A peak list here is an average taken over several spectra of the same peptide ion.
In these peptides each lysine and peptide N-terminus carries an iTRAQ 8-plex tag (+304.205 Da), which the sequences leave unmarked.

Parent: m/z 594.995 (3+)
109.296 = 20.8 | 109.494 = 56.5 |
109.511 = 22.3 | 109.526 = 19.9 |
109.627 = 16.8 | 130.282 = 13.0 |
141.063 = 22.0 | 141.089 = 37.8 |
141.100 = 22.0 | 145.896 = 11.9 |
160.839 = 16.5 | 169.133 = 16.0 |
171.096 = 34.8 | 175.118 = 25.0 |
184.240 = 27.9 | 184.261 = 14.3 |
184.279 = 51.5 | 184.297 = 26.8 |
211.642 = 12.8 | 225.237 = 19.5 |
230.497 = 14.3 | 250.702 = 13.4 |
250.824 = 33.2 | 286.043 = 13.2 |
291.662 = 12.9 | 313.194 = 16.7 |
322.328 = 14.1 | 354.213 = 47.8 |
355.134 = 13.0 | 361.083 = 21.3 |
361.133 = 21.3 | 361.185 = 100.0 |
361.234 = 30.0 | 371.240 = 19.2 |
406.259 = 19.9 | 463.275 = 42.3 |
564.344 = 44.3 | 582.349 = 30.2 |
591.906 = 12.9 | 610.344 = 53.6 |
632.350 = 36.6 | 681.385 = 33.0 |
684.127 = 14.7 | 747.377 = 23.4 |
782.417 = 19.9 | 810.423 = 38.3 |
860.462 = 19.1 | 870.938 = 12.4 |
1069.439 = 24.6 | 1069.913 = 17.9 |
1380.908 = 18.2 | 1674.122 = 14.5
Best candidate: TGFAELIDFNPVR
Match probability: 0.99
Competing matches: none in contention
Modifications: only the fixed ones; Formula: C75[13C]7H127N20[15N]O23; Theoretical neutral mass: 1781.9619 Da; Intensity explained: 29%; Bond coverage: 10 of 12; Species: Arabidopsis thaliana
Annotated peaks:
ion	m/z
b3	610.34
y3-NH3	354.21
b2	463.28
b5	810.42
y5	632.35
b4	681.39
a3	582.35
y1	175.12
y6	747.38
b1	406.26
y3	371.24
y7	860.46

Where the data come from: The sample is from Arabidopsis thaliana. Fragmentation was done with HCD.